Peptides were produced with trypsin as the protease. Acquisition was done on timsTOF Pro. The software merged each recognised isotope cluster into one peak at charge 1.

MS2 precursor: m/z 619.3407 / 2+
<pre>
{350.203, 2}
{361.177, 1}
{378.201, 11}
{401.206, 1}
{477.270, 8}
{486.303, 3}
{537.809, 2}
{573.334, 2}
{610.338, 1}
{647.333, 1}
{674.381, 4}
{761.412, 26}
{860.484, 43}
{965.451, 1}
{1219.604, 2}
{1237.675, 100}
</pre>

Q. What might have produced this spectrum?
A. YK[+86.0368]VSTSPLTR - 0.90

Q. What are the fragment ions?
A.
350.203 a2
361.177 b2-NH3
378.201 b2
477.270 b3
486.303 y4
537.809 y9(2+)
573.334 y5
610.338 precursor-H2O(2+)
647.333 b5-H2O
674.381 y6
761.412 y7
860.484 y8
1237.675 precursor